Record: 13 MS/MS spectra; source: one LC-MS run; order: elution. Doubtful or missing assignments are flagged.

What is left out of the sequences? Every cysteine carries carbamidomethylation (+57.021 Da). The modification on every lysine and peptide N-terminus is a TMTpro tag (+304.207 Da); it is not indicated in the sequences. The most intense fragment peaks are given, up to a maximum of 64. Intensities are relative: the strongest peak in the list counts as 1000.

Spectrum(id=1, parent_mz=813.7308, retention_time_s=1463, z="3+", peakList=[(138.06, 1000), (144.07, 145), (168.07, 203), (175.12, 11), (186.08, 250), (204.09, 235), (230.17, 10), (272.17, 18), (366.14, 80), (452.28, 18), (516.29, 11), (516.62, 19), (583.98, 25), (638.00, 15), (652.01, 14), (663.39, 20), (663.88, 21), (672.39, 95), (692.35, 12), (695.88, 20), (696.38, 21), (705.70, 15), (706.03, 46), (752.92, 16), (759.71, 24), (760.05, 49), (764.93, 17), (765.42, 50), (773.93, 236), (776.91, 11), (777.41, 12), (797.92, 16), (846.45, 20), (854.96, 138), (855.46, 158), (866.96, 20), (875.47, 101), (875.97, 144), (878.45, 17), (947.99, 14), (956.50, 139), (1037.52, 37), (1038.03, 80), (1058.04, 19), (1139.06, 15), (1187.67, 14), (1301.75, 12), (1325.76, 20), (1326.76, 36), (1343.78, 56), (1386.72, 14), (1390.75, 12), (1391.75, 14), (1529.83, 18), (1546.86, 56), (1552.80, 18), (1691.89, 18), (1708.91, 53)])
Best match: FYTTVRPR with O-linked sugar of composition HexNAc3Hex3 (+1095.397 Da) (unlocalised) (confidence 90%)
What each peak is: 138.06 -> HexNAc fragment oxonium; 186.08 -> HexNAc-H2O oxonium; 773.93 -> Y1^2; 204.09 -> HexNAc oxonium; 168.07 -> HexNAc-2H2O oxonium; 144.07 -> HexNAc fragment oxonium; 875.47 -> y7-NH3; 672.39 -> Y0^2; 366.14 -> HexHexNAc oxonium; 1343.78 -> Y0; 1546.86 -> Y1; 516.62 -> Y1^3 iso1; 272.17 -> y2; 452.28 -> b1; 175.12 -> y1; 516.29 -> Y1^3

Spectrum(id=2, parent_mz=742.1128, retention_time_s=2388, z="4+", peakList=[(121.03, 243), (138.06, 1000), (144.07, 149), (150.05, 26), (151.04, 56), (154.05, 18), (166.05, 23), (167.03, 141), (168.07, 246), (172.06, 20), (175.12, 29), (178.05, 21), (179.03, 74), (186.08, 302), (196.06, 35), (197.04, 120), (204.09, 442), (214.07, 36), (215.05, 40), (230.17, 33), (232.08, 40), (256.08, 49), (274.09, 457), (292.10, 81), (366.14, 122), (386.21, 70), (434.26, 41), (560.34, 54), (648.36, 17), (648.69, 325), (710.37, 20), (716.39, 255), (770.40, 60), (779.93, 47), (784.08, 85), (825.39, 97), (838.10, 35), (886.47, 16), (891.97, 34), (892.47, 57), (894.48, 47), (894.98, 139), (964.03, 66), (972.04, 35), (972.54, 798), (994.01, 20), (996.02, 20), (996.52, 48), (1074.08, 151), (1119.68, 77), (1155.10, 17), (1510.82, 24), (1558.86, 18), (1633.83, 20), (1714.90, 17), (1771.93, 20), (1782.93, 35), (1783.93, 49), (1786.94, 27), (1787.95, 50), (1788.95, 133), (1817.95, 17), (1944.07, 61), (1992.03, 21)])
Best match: EFEDSTLKPNR, carrying O-linked sugar of composition HexNAc2Hex2NeuAc1 (+1021.360 Da) at an undetermined site (confidence 90%)
What each peak is: 138.06 -> HexNAc fragment oxonium; 972.54 -> Y0^2; 274.09 -> NeuAc-H2O oxonium; 204.09 -> HexNAc oxonium; 648.69 -> Y0^3; 186.08 -> HexNAc-H2O oxonium; 716.39 -> Y1^3; 168.07 -> HexNAc-2H2O oxonium; 1074.08 -> Y1^2; 144.07 -> HexNAc fragment oxonium; 366.14 -> HexHexNAc oxonium; 825.39 -> b4; 292.10 -> NeuAc oxonium; 1119.68 -> y7; 386.21 -> y3; 1944.07 -> Y0; 560.34 -> y7^2; 779.93 -> b8^2; 434.26 -> b1; 175.12 -> y1; 1510.82 -> y10; 710.37 -> b3; 1558.86 -> b8

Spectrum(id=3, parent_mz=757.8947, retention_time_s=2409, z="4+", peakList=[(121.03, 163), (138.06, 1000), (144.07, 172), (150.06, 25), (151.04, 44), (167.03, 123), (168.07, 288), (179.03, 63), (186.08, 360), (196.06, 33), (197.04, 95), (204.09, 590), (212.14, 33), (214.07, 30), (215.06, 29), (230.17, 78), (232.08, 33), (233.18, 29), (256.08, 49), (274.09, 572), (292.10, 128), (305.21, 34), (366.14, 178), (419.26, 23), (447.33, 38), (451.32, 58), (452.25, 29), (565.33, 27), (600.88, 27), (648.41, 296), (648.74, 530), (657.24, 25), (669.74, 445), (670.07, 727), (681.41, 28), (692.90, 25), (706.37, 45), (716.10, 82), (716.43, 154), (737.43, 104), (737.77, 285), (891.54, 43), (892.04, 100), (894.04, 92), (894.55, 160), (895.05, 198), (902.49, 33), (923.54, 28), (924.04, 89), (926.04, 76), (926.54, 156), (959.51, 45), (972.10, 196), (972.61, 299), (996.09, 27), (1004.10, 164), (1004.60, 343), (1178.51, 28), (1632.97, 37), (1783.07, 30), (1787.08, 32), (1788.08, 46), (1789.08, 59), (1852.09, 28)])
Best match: M[+15.9949]ILESKTEK with O-linked sugar of composition HexNAc2Hex2NeuAc1 (+1021.360 Da); the site is not settled (confidence 90%)
What each peak is: 138.06 -> HexNAc fragment oxonium; 670.07 -> Y0^3 iso1; 204.09 -> HexNAc oxonium; 274.09 -> NeuAc-H2O oxonium; 669.74 -> Y0^3; 186.08 -> HexNAc-H2O oxonium; 1004.60 -> Y0^2 iso1; 168.07 -> HexNAc-2H2O oxonium; 366.14 -> HexHexNAc oxonium; 144.07 -> HexNAc fragment oxonium; 1004.10 -> Y0^2; 292.10 -> NeuAc oxonium; 737.43 -> Y1^3; 451.32 -> y1; 305.21 -> tag ion; 452.25 -> b1; 681.41 -> y3; 600.88 -> y5^2; 565.33 -> b2; 657.24 -> HexHexNAcNeuAc oxonium

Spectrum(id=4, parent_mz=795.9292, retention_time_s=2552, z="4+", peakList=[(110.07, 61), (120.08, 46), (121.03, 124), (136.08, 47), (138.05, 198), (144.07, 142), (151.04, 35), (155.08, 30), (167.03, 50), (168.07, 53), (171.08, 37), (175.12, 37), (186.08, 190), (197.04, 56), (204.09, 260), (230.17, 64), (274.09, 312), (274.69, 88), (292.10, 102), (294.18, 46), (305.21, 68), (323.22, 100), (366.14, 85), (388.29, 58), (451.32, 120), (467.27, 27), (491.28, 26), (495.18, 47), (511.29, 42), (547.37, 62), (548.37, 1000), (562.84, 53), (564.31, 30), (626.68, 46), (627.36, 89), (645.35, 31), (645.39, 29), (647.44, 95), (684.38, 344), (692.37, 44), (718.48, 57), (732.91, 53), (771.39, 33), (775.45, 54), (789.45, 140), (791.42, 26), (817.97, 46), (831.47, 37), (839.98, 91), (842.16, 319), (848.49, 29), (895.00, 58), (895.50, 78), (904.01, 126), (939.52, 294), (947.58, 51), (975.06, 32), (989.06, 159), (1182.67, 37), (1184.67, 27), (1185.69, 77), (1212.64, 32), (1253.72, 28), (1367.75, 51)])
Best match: CVQKENPLT[+656.2276]QAVPK (confidence 90%)
Theoretical neutral mass: 3179.6941 Da | Backbone bonds with an ion: 12 of 13
What each peak is: 548.37 -> y2; 684.38 -> b6^2; 842.16 -> Y0^3; 274.09 -> NeuAc-H2O oxonium; 939.52 -> b11^2; 204.09 -> HexNAc oxonium; 138.05 -> HexNAc fragment oxonium; 186.08 -> HexNAc-H2O oxonium; 989.06 -> b12^2; 144.07 -> HexNAc fragment oxonium; 789.45 -> b8^2; 904.01 -> b10^2; 451.32 -> y1; 292.10 -> NeuAc oxonium; 647.44 -> y3; 839.98 -> b9^2; 627.36 -> b5^2; 274.69 -> y2^2; 366.14 -> HexHexNAc oxonium; 895.50 -> b10-H2O^2 iso1; 305.21 -> tag ion; 895.00 -> b10-H2O^2; 718.48 -> y4; 168.07 -> HexNAc-2H2O oxonium; 562.84 -> b4^2; 732.91 -> b7^2; 1367.75 -> b6; 947.58 -> y6; 692.37 -> b3; 511.29 -> internal PLTQA; 831.47 -> b9-NH3^2; 564.31 -> b2; 1253.72 -> b5

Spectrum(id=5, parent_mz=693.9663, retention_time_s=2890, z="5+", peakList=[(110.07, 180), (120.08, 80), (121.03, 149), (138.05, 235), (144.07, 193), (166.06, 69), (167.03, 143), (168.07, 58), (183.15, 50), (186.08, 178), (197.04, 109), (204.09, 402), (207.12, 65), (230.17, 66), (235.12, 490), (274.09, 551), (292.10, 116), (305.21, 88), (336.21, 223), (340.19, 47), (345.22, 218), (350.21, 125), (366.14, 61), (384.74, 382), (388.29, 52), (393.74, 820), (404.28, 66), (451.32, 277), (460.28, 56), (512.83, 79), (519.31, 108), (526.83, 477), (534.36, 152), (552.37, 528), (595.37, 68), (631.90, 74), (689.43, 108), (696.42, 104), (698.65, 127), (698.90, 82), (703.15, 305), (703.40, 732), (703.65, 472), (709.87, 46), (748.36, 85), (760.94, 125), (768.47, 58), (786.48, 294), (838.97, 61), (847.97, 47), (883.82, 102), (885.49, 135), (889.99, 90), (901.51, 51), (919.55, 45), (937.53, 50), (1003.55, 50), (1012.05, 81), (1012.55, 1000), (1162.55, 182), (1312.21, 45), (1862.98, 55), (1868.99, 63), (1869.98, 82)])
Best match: VDTKPLEESSTLDPHTK with O-linked sugar of composition HexNAc1Hex1NeuAc1 (+656.228 Da) (unlocalised) (confidence 90%)
What each peak is: 1012.55 -> b13^2; 393.74 -> y4^2; 703.40 -> Y0^4 iso1; 274.09 -> NeuAc-H2O oxonium; 552.37 -> y2; 235.12 -> internal PH; 526.83 -> b4^2; 703.65 -> Y0^4 iso2; 204.09 -> HexNAc oxonium; 384.74 -> y4-H2O^2; 703.15 -> Y0^4; 786.48 -> y4; 451.32 -> y1; 138.05 -> HexNAc fragment oxonium; 336.21 -> y3-H2O^2; 345.22 -> y3^2; 144.07 -> HexNAc fragment oxonium; 110.07 -> H immonium; 186.08 -> HexNAc-H2O oxonium; 534.36 -> y2-H2O; 760.94 -> b8^2; 292.10 -> NeuAc oxonium; 689.43 -> y3; 519.31 -> b2; 696.42 -> b7^2; 889.99 -> b11-NH3^2; 305.21 -> tag ion; 631.90 -> b6^2; 404.28 -> b1; 207.12 -> internal PH-CO; 838.97 -> b10-H2O^2; 366.14 -> HexHexNAc oxonium; 768.47 -> y4-H2O; 168.07 -> HexNAc-2H2O oxonium; 901.51 -> y5; 1003.55 -> b13-H2O^2; 847.97 -> b10^2; 340.19 -> internal PLE; 709.87 -> y10^2

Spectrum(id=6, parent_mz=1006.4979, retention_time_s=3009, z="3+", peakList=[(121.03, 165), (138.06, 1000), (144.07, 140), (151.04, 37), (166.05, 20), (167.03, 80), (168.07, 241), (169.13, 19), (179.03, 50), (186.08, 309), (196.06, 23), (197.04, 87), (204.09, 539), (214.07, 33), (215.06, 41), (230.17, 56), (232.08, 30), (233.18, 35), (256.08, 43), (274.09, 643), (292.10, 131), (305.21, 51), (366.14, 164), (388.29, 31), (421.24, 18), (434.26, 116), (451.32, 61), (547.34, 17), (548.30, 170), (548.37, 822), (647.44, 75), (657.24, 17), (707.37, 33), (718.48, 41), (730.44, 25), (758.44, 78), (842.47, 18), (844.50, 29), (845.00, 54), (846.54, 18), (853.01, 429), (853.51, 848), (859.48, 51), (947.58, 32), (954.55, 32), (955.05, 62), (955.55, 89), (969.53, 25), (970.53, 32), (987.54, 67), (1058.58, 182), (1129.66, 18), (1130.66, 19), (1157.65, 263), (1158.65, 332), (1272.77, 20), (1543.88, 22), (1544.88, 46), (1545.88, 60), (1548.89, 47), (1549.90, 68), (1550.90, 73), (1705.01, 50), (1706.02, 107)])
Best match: ENPLT[+1312.4552]QAVPK (confidence 90%)
Theoretical neutral mass: 3016.4619 Da | Backbone bonds with an ion: 8 of 9
What each peak is: 138.06 -> HexNAc fragment oxonium; 853.51 -> Y0^2 iso1; 548.37 -> y2; 274.09 -> NeuAc-H2O oxonium; 204.09 -> HexNAc oxonium; 853.01 -> Y0^2; 1158.65 -> b8 iso1; 186.08 -> HexNAc-H2O oxonium; 1157.65 -> b8; 168.07 -> HexNAc-2H2O oxonium; 1058.58 -> b7; 548.30 -> b2; 366.14 -> HexHexNAc oxonium; 144.07 -> HexNAc fragment oxonium; 292.10 -> NeuAc oxonium; 434.26 -> b1; 955.55 -> Y1^2 iso2; 758.44 -> b4; 647.44 -> y3; 987.54 -> b6; 955.05 -> Y1^2 iso1; 451.32 -> y1; 305.21 -> tag ion; 859.48 -> b5; 1705.01 -> Y0; 718.48 -> y4; 947.58 -> y6; 954.55 -> Y1^2; 969.53 -> b6-H2O; 730.44 -> a4; 1130.66 -> a8 iso1; 846.54 -> y5; 1129.66 -> a8; 657.24 -> HexHexNAcNeuAc oxonium

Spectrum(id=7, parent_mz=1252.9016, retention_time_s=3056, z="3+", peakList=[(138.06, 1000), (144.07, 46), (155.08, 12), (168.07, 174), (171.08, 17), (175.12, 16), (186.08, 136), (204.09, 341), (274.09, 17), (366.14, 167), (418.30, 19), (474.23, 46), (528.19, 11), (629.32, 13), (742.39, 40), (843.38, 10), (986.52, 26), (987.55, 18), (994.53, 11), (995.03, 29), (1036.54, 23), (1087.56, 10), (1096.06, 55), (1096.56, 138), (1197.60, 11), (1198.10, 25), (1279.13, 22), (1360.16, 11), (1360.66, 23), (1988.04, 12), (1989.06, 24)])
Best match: LANLTQGEDQYYLR carrying about 1769 Da of N-glycan of unsettled composition (confidence 90%)
What each peak is: 138.06 -> HexNAc fragment oxonium; 204.09 -> HexNAc oxonium; 168.07 -> HexNAc-2H2O oxonium; 366.14 -> HexHexNAc oxonium; 1096.56 -> Y1^2 iso1; 186.08 -> HexNAc-H2O oxonium; 1096.06 -> Y1^2; 144.07 -> HexNAc fragment oxonium; 742.39 -> y5; 1198.10 -> Y2^2 iso1; 418.30 -> b1; 175.12 -> y1; 1988.04 -> Y0; 994.53 -> Y0^2; 1197.60 -> Y2^2; 528.19 -> Hex2HexNAc oxonium

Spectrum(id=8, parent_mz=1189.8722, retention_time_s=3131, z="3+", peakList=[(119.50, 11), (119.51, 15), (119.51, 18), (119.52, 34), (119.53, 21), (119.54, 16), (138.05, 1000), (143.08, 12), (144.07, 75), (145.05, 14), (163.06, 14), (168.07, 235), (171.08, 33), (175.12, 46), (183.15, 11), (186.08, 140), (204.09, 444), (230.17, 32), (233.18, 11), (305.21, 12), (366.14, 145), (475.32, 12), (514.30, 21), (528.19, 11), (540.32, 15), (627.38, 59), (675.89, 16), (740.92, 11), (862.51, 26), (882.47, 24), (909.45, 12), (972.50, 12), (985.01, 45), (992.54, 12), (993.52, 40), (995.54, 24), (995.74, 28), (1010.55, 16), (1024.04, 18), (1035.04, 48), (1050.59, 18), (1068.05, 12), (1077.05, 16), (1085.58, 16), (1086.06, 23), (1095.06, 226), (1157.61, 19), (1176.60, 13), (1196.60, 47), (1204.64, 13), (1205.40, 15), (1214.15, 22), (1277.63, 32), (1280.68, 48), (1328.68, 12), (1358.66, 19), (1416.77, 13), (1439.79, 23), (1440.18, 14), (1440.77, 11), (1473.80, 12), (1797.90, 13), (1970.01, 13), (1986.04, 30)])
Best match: TAN[+1581.5551]DTSTEAYNLLLR (confidence 90%)
Theoretical neutral mass: 3566.5941 Da | Backbone bonds with an ion: 4 of 14
What each peak is: 138.05 -> HexNAc fragment oxonium; 204.09 -> HexNAc oxonium; 168.07 -> HexNAc-2H2O oxonium; 1095.06 -> Y1^2; 366.14 -> HexHexNAc oxonium; 186.08 -> HexNAc-H2O oxonium; 144.07 -> HexNAc fragment oxonium; 1280.68 -> y11; 1196.60 -> Y2^2; 175.12 -> y1; 993.52 -> Y0^2; 1277.63 -> Y3^2; 1986.04 -> Y0; 862.51 -> y7; 1358.66 -> b10; 305.21 -> tag ion; 528.19 -> Hex2HexNAc oxonium

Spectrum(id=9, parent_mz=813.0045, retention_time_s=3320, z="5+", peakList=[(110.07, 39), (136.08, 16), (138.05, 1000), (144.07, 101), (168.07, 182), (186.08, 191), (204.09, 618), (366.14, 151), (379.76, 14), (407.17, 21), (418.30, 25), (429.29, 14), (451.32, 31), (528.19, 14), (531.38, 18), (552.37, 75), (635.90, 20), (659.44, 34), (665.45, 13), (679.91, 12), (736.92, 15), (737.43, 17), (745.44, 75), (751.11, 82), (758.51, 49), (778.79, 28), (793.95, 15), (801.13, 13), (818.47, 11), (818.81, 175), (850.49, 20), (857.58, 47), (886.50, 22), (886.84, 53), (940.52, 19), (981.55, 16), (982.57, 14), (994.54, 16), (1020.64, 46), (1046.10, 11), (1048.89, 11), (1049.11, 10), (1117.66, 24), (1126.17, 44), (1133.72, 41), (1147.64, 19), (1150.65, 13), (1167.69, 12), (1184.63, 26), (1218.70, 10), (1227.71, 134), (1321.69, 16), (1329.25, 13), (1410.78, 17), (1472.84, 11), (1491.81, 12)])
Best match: unidentified

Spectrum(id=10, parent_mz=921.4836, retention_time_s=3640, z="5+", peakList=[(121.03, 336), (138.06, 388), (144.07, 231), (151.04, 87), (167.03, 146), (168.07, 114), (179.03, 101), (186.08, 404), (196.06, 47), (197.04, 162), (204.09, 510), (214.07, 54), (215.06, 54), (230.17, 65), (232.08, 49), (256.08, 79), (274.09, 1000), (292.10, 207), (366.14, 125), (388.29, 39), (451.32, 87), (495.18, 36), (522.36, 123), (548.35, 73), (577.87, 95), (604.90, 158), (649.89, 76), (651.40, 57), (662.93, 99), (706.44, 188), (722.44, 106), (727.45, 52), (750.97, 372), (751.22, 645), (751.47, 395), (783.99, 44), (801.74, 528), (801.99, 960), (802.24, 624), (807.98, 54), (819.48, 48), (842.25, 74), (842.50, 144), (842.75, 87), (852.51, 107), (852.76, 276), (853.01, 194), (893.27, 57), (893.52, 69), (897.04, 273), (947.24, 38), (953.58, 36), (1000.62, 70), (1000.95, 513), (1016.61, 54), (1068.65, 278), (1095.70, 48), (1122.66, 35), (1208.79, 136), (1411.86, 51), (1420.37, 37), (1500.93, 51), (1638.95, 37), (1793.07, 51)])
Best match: no reliable match

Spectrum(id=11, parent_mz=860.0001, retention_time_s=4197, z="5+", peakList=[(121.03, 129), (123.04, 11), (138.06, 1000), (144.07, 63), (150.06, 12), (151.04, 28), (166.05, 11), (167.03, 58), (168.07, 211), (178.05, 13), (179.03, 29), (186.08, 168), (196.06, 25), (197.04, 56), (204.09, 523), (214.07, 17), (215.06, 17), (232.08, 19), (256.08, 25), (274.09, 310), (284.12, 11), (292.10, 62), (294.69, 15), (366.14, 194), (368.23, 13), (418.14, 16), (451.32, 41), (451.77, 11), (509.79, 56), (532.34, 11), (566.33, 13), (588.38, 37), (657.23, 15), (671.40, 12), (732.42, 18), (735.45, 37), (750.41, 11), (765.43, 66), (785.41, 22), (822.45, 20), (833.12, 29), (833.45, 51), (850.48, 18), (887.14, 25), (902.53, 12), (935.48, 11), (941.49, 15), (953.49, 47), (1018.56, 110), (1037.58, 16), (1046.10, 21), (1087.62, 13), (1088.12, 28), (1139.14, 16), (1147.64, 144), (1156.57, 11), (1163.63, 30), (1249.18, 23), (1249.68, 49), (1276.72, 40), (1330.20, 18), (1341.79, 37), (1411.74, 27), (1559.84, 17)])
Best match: N[+2204.7724]LSMPLLPADFHK (confidence 90%)
Theoretical neutral mass: 4294.9568 Da | Backbone bonds with an ion: 8 of 12
What each peak is: 138.06 -> HexNAc fragment oxonium; 204.09 -> HexNAc oxonium; 274.09 -> NeuAc-H2O oxonium; 168.07 -> HexNAc-2H2O oxonium; 366.14 -> HexHexNAc oxonium; 186.08 -> HexNAc-H2O oxonium; 1147.64 -> Y1^2; 1018.56 -> y6; 765.43 -> Y1^3; 144.07 -> HexNAc fragment oxonium; 292.10 -> NeuAc oxonium; 509.79 -> y6^2; 833.45 -> y4-NH3; 1249.68 -> Y2^2 iso1; 451.32 -> y1; 588.38 -> y2; 735.45 -> y3; 1341.79 -> y9; 833.12 -> Y2^3; 887.14 -> Y3^3; 1249.18 -> Y2^2; 1046.10 -> Y0^2; 850.48 -> y4; 1330.20 -> Y3^2; 1559.84 -> y11; 294.69 -> y2^2; 657.23 -> HexHexNAcNeuAc oxonium; 368.23 -> y3^2; 566.33 -> y7^2; 671.40 -> y9^2; 532.34 -> b2; 284.12 -> internal PAD; 750.41 -> b4

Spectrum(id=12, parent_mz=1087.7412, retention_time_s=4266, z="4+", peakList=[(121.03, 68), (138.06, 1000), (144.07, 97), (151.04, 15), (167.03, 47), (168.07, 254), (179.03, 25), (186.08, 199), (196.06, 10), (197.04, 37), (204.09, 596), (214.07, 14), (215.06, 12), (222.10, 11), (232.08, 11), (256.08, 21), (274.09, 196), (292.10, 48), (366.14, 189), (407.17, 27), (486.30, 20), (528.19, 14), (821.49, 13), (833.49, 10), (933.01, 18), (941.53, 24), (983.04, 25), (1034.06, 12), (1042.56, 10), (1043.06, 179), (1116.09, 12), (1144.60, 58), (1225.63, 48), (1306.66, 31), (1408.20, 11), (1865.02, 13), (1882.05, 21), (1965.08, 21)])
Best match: unidentified

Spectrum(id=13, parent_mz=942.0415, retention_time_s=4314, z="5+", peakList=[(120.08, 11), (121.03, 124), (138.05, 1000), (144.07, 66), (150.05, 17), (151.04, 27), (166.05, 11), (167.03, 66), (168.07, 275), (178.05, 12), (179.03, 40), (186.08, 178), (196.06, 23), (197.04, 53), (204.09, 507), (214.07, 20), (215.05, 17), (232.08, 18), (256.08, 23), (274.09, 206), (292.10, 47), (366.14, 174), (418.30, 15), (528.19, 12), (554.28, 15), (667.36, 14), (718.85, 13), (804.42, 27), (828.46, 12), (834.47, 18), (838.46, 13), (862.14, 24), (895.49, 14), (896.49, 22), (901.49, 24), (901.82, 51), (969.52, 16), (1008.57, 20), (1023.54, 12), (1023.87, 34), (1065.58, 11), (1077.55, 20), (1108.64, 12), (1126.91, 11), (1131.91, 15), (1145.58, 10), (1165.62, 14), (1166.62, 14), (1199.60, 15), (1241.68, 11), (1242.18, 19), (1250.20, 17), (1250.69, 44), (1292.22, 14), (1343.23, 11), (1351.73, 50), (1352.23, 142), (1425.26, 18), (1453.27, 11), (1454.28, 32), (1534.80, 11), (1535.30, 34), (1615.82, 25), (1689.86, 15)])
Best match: LGSFEGLVN[+2204.7724]LTFIHLQHNR with an M+2 precursor (confidence 90%)
Theoretical neutral mass: 4703.1443 Da | Backbone bonds with an ion: 9 of 18
What each peak is: 138.05 -> HexNAc fragment oxonium; 204.09 -> HexNAc oxonium; 168.07 -> HexNAc-2H2O oxonium; 274.09 -> NeuAc-H2O oxonium; 186.08 -> HexNAc-H2O oxonium; 366.14 -> HexHexNAc oxonium; 1352.23 -> Y1^2 iso1; 144.07 -> HexNAc fragment oxonium; 901.82 -> Y1^3 iso1; 1351.73 -> Y1^2; 292.10 -> NeuAc oxonium; 1250.69 -> Y0^2 iso1; 804.42 -> y6; 901.49 -> Y1^3; 896.49 -> b6 iso1; 1008.57 -> b7; 1250.20 -> Y0^2; 969.52 -> y16^2; 418.30 -> b1; 554.28 -> y4; 667.36 -> y5; 895.49 -> b6; 1166.62 -> y9 iso1; 1165.62 -> y9; 838.46 -> b5; 528.19 -> Hex2HexNAc oxonium; 120.08 -> F immonium; 1453.27 -> Y2^2

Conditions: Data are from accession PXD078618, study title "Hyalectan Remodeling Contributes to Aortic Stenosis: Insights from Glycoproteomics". Material from Homo sapiens was analysed. Conditions of this sample: material: aortic valve leaflet; extract: guanidine HCl extract, glycopeptide enriched (HILIC-Z); multiplexed groups: control valve, noncalcified and calcified regions of diseased valve, pooled reference. Digestion enzyme: trypsin. Recorded with HCD fragmentation (instrument: Orbitrap Ascend).